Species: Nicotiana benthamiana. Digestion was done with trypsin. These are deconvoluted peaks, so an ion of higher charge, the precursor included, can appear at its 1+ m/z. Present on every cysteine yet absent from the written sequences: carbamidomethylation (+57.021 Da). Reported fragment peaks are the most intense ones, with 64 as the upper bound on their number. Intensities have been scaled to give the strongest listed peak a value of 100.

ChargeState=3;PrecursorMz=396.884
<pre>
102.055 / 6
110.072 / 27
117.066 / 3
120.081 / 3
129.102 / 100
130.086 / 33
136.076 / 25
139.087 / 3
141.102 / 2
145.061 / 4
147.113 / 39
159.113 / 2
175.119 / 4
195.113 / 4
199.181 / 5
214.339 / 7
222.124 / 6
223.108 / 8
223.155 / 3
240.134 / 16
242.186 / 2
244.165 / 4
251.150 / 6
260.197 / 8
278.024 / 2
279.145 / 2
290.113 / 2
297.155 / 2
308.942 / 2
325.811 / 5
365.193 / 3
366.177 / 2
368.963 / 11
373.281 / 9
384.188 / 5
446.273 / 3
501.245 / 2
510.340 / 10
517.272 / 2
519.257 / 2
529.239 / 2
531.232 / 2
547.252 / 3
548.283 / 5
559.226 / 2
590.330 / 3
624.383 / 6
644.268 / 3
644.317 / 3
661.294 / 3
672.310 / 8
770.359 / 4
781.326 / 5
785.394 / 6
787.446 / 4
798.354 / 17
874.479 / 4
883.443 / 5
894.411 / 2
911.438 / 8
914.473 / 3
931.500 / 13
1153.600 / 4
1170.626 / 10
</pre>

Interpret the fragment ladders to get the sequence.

Converting the precursor at m/z 396.884 (3+) to neutral mass gives 1187.630 Da.

Stepping through the y ions from the C-terminus, beginning from water plus a proton (19.018):
y1 147.113: +128.095 = K
y2 260.197: +113.084 = L/I
y3 373.281: +113.084 = L/I
y4 510.340: +137.059 = H
y5 624.383: +114.043 = N
y6 787.446: +163.063 = Y
y7 874.479: +87.033 = S
y8 931.500: +57.021 = G
Final y -> MH+: 257.14 = possibly E + K, or R + T (order not shown)

The steps fix [gap 257.14]GSYNHLLK, where a mass stands for residues that they leave open. L is written for L/I.

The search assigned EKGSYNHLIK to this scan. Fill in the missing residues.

257.14: EK, 257.138 by calculation
The peptide's calculated mass is 1187.630 Da.

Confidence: very high
Assignments: {"a1": 102.055, "imm. H": 110.072, "int. GS-CO": 117.066, "y1-H2O": 129.102, "y1-NH3": 130.086, "imm. Y": 136.076, "int. GS": 145.061, "y1": 147.113, "int. HL-CO": 223.155, "b2-H2O": 240.134, "y2-H2O": 242.186, "int. HL": 251.150, "y2": 260.197, "b3-H2O": 297.155, "int. NHL": 365.193, "y3": 373.281, "b4-H2O": 384.188, "y4": 510.340, "b5-H2O": 547.252, "y5": 624.383, "b6-H2O": 661.294, "y6": 787.446, "b7-H2O": 798.354, "y7": 874.479, "b8-H2O": 911.438, "y8-NH3": 914.473, "y8": 931.500}